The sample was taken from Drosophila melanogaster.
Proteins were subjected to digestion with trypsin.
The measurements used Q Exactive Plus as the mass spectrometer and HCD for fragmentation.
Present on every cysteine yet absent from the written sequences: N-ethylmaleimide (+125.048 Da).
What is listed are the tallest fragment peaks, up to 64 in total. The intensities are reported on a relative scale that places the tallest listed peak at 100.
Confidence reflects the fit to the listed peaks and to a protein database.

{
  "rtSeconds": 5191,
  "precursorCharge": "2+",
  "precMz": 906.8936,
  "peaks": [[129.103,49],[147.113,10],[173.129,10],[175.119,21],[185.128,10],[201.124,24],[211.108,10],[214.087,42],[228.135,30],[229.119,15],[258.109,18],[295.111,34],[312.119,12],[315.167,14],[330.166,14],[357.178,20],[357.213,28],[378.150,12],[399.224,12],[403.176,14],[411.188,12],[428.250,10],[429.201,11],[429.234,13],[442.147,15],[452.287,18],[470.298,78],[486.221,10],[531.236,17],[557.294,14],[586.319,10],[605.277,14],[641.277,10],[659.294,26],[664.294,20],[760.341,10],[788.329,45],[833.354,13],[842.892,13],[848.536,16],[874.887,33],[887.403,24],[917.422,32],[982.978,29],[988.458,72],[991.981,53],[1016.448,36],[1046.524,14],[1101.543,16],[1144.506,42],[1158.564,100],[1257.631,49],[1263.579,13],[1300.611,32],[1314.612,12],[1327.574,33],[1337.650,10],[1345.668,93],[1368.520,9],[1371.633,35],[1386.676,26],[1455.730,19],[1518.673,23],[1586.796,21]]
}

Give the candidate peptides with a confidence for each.
FM[Oxidation]M[Oxidation]GGLQEVEQQCR 99%

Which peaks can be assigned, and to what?
175.119 is y1, 228.135 is internal GGL, 295.111 is b2, 357.178 is internal QEV, 378.150 is b3-CH4SO, 403.176 is y2, 442.147 is b3, 486.221 is internal QEVE, 531.236 is y3, 605.277 is b6-CH4SO, 659.294 is y4, 788.329 is y5, 833.354 is y13++, 874.887 is precursor-CH4SO++, 887.403 is y6, 1016.448 is y7, 1144.506 is y8, 1314.612 is y10, 1371.633 is y11, 1518.673 is y12